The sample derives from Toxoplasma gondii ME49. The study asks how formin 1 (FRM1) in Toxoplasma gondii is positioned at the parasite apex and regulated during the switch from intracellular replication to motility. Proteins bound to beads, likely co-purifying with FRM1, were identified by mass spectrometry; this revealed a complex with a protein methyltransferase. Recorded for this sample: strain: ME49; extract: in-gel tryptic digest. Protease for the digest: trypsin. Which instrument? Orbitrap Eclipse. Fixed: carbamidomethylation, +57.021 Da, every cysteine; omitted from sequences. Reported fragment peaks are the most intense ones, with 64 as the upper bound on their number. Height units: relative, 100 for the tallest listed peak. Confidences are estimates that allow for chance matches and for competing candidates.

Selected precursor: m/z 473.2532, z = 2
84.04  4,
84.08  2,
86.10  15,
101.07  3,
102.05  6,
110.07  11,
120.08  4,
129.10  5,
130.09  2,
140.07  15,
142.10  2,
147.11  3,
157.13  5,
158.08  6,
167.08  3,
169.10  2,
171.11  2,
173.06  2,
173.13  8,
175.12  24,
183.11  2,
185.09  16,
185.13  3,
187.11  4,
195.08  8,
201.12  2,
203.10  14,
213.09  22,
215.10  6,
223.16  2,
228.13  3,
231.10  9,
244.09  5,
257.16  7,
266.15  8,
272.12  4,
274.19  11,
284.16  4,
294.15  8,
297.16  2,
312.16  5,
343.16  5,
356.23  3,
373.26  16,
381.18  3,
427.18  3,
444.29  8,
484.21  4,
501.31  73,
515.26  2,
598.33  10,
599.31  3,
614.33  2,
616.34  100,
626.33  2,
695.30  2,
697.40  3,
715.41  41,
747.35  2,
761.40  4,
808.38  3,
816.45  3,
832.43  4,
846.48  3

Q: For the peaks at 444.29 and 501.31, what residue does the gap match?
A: The two peaks differ by 57.02; this matches glycine (G), residue mass 57.02.

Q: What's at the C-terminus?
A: Arginine [R].

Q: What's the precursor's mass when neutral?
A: By the relation M = (m/z − 1.00728) × 2, M is 944.492 Da.

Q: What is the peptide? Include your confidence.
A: ETVDGAVVR
P(correct): 99%

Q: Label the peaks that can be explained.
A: 175.12: y1 | 274.19: y2 | 373.26: y3 | 444.29: y4 | 501.31: y5 | 616.34: y6 | 715.41: y7 | 816.45: y8 | 231.10: b2 | 257.16: y2-NH3 | 356.23: y3-NH3 | 598.33: y6-H2O | 599.31: y6-NH3 | 697.40: y7-H2O | 213.09: b2-H2O | 312.16: b3-H2O | 427.18: b4-H2O | 484.21: b5-H2O | 102.05: a1 | 203.10: a2 | 171.11: int. AV | 173.06: int. DG | 173.13: int. TV-CO | 183.11: int. TV-H2O | 187.11: int. VD-CO | 201.12: int. TV | 215.10: int. VD | 228.13: int. GAV | 244.09: int. DGA | 272.12: int. VDG | 343.16: int. VDGA | 84.04: imm. E-H2O

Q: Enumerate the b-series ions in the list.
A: b2.

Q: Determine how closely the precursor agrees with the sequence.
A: The m/z calculates to 473.2536, so the error is -0.9 ppm.

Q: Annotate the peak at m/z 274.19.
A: m/z 274.19 is assigned as y2, that is, the last 2 residues (VR), charge 1+.

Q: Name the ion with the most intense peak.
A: m/z 616.34 is labelled y6, which refers to the last 6 residues (DGAVVR), charge 1+.